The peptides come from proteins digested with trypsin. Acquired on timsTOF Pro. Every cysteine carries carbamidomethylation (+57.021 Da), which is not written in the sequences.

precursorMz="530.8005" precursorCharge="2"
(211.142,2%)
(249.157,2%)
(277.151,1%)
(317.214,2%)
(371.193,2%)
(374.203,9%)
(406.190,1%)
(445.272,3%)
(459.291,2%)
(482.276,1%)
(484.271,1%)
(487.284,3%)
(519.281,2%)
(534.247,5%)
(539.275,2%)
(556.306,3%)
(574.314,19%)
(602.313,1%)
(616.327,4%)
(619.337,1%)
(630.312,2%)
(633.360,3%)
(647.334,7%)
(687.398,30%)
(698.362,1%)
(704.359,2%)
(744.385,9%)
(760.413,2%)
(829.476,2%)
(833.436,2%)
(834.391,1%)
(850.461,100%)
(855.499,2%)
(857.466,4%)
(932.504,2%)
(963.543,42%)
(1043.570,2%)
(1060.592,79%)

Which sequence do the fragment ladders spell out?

The precursor m/z of 530.8005 at charge 2+ translates to a neutral mass of 1059.586 Da.

y series, read from the C-terminus, beginning at water plus a proton (19.018):
y ion 317.214: +298.196 = a stretch that the mass alone does not identify
y ion 445.272: +128.058 = Q
y ion 574.314: +129.042 = E
y ion 687.398: +113.084 = L/I
y ion 850.461: +163.063 = Y
y ion 963.543: +113.082 = L/I
Intact peptide (MH+) less the final y ion: 97.05 = P

b ladder from the N-terminus, baseline proton = 1.007:
b2 211.142: +210.135 = a gap, perhaps L/I + P
b3 374.203: +163.061 = Y
b4 487.284: +113.081 = L/I
b5 616.327: +129.043 = E
b6 744.385: +128.058 = Q
b7 857.466: +113.081 = L/I
MH+ less water exceeds the last b ion by 185.12, corresponding to a gap, perhaps G + K

That gives PLYLEQL<gap 185.12>; these steps do not settle the rest. L stands for leucine or isoleucine, which have the same mass.

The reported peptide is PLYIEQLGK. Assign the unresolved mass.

185.12: GK, 185.116 by calculation
Peptide mass: 1059.596 Da (calculated).

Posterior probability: 0.99
Peak annotations: y3 at 317.214; y4 at 445.272; y5 at 574.314; y6 at 687.398; y7 at 850.461; y8 at 963.543; y8^2 at 482.276; b2 at 211.142; b3 at 374.203; b4 at 487.284; b5 at 616.327; b6 at 744.385; b7 at 857.466; y5-H2O at 556.306; y7-NH3 at 833.436; a4 at 459.291; a7 at 829.476; parent at 1060.592; internal LY-CO at 249.157; internal LY at 277.151; internal YIE at 406.190; internal IEQL at 484.271; internal YIEQ at 534.247